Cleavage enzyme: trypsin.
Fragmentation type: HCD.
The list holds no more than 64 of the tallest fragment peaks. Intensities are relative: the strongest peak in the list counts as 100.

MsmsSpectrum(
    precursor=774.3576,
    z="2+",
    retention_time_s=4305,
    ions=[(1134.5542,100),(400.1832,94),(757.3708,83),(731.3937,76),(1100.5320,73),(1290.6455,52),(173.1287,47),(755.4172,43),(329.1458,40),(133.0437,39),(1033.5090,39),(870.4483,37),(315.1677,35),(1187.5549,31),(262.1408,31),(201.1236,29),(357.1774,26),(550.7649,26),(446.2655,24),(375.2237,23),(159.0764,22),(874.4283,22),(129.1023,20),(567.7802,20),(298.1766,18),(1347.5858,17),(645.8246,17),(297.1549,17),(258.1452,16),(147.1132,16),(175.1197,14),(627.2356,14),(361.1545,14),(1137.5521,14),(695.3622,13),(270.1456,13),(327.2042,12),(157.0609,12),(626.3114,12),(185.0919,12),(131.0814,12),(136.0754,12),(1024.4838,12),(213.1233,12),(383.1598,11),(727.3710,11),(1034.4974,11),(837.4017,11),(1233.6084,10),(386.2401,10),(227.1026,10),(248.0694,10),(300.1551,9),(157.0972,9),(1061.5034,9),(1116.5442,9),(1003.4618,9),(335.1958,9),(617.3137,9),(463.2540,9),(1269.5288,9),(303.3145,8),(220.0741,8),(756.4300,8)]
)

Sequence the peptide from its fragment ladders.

Precursor record: m/z 774.3576 | charge 2+ | neutral mass 1546.701 Da.

y series, C-terminal residue first, counted from water plus a proton (19.018):
y1 147.1132: +128.0954 = K
y3 335.1958: +188.0826 = a gap (could be S + T, in either order)
y4 463.2540: +128.0582 = Q
y5 626.3114: +163.0574 = Y
y6 727.3710: +101.0596 = T
y7 874.4283: +147.0573 = F
y8 1003.4618: +129.0335 = E
y9 1100.5320: +97.0702 = P
y10 1187.5549: +87.0229 = S
y11 1347.5858: +160.0309 = C(+57.02)
Taking the last y ion from MH+ leaves 200.12 = a gap (could be L/I + S, or T + V, in either order)

b series, read from the N-terminus, starting from a proton (1.007):
b2 201.1236: +200.1163 = a gap (could be L/I + S, or T + V, in either order)
b3 361.1545: +160.0309 = C(+57.02)

Partial sequence: [gap 200.1163]C[Carbamidomethyl]SPEFTYQ[gap 188.0826]K.

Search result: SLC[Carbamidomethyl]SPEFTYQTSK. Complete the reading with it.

SL accounts for the 200.1163 gap (calc. 200.116).
TS accounts for the 188.0826 gap (calc. 188.080).
Peptide mass: 1546.697 Da (calculated).

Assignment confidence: very high, 99%
Fragment ions: {"y1-H2O": 129.10, "imm(C(cam))": 133.04, "imm(Y)": 136.08, "y1": 147.11, "a2": 173.13, "b2": 201.12, "y3": 335.20, "b3": 361.15, "y4": 463.25, "y9++": 550.76, "y5": 626.31, "y6": 727.37, "y7": 874.43, "y8": 1003.46, "y9": 1100.53, "y10": 1187.55, "y11": 1347.59}